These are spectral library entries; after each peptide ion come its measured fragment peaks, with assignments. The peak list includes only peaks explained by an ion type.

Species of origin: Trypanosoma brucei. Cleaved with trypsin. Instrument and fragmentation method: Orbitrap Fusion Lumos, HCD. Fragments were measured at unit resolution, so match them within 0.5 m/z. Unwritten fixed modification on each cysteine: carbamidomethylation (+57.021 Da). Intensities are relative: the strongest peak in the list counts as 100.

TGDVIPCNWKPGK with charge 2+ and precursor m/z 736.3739
m/z=986.56 height=100 label=y8, m/z=274.14 height=67 label=b3, m/z=373.24 height=60 label=b4, m/z=987.55 height=44 label=y8 13C, m/z=345.22 height=40 label=a4,
m/z=493.94 height=26 label=y8^2, m/z=301.21 height=25 label=y3, m/z=458.28 height=15 label=a5, m/z=429.32 height=12 label=y4, m/z=1099.63 height=11 label=y9,
m/z=486.29 height=10 label=b5, m/z=374.22 height=7 label=b4 13C, m/z=187.15 height=7 label=y2-17, m/z=355.15 height=6 label=b4-18, m/z=129.17 height=6 label=y1-18,
m/z=1100.67 height=5 label=y9 13C, m/z=969.58 height=5 label=y8-17, m/z=550.47 height=5 label=y9^2, m/z=468.29 height=5 label=b5-18, m/z=889.47 height=4 label=y7,
m/z=147.10 height=3 label=y1, m/z=729.48 height=3 label=y6, m/z=204.21 height=3 label=y2, m/z=615.42 height=3 label=y5, m/z=131.06 height=3 label=a2,
m/z=430.27 height=3 label=y4 13C, m/z=487.26 height=3 label=b5 13C, m/z=583.25 height=2 label=b6, m/z=411.21 height=2 label=y4-18, m/z=730.44 height=2 label=y6 13C,
m/z=890.50 height=2 label=y7 13C, m/z=256.14 height=2 label=b3-18, m/z=970.55 height=2 label=y8-17 13C
Conf.: 0.99

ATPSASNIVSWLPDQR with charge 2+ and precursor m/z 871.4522
m/z=303.25 height=100 label=y2, m/z=515.35 height=77 label=y4 or b6, m/z=1000.60 height=75 label=y8, m/z=901.57 height=71 label=y7, m/z=1001.59 height=48 label=y8 13C,
m/z=902.60 height=34 label=y7 13C, m/z=628.43 height=34 label=y5, m/z=175.11 height=31 label=y1, m/z=1114.70 height=31 label=b11, m/z=1314.76 height=30 label=y11,
m/z=1227.74 height=26 label=y10 or b12, m/z=1315.79 height=23 label=y11 13C, m/z=814.50 height=22 label=y6, m/z=1113.62 height=20 label=y9, m/z=159.15 height=20 label=Imm-W,
m/z=1385.84 height=15 label=y12, m/z=173.14 height=15 label=b2, m/z=270.17 height=14 label=b3, m/z=1115.67 height=14 label=b11 13C, m/z=611.34 height=14 label=b7-18,
m/z=1386.79 height=13 label=y12 13C, m/z=883.52 height=12 label=y7-18, m/z=742.49 height=11 label=b8
Conf.: 0.99